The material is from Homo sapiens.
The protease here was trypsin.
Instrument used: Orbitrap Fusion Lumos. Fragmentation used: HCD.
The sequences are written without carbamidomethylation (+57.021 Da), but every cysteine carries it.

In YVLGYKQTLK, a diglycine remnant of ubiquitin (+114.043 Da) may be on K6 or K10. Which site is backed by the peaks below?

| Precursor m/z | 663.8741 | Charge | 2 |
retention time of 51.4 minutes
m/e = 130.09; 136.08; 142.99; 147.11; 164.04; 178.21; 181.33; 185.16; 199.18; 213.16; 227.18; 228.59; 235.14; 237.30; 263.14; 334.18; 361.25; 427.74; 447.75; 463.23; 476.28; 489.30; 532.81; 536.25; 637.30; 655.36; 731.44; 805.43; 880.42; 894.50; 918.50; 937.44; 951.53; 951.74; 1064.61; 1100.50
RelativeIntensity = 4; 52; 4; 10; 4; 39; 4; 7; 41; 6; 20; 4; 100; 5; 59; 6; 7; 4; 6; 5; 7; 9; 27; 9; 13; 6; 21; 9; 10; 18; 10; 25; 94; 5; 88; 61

A fit to y1 at 147.11, y3 at 361.25 and y4 at 489.30 is obtained with K6 and not with K10. The location is K6: YVLGYK[GG]QTLK.

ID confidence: 99%
Peak annotations:
mz,ion
147.11,y1
361.25,y3
489.30,y4
731.44,y5
894.50,y6
447.75,y6++
951.53,y7
1064.61,y8
532.81,y8++
263.14,b2
130.09,y1-NH3
235.14,a2
655.36,precursor-NH3++
185.16,int. VL-CO
213.16,int. VL
334.18,int. LGY
463.23,int. GYK[GG]
136.08,immonium Y
Further peaks fit a co-eluting peptide: IIYGGSVTGATCK, charge 2, m/z 663.84; its peaks: b2 227.18, y5 536.25, y6 637.30, y9 880.42, y10 937.44, y11 1100.50